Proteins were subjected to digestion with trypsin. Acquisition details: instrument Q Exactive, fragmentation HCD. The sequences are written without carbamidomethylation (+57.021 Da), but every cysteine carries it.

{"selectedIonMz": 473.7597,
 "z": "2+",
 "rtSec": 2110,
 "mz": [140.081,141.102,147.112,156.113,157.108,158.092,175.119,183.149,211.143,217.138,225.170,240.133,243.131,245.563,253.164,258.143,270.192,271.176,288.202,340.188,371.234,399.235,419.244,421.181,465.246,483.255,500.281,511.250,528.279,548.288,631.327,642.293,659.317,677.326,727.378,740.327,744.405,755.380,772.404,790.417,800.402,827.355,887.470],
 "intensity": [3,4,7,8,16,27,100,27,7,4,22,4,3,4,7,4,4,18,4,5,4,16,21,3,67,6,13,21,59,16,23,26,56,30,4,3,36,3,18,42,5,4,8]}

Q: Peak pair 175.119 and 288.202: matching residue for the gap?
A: The distance between the peaks is 113.083, which fits the residue mass of leucine or isoleucine (L/I), 113.084.

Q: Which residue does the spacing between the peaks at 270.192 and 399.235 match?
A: A gap of 129.043 fits glutamate (E), residue mass 129.043.

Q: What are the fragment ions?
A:
m/z 175.119: y1
m/z 288.202: y2
m/z 419.244: y3
m/z 548.288: y4
m/z 677.326: y5
m/z 790.417: y6
m/z 270.192: b2
m/z 399.235: b3
m/z 528.279: b4
m/z 659.317: b5
m/z 772.404: b6
m/z 157.108: y1-H2O
m/z 158.092: y1-NH3
m/z 271.176: y2-NH3
m/z 253.164: b2-NH3
m/z 511.250: b4-NH3
m/z 642.293: b5-NH3
m/z 755.380: b6-NH3
m/z 371.234: a3
m/z 500.281: a4
m/z 631.327: a5
m/z 744.405: a6
m/z 465.246: precursor-NH3^2+

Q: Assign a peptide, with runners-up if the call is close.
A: RLEEMLR [high, 99%]

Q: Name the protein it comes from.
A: Delta-aminolevulinic acid dehydratase (ALAD, P13716), residues 60 to 66.

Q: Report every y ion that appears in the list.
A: y1, y2, y3, y4, y5 and y6.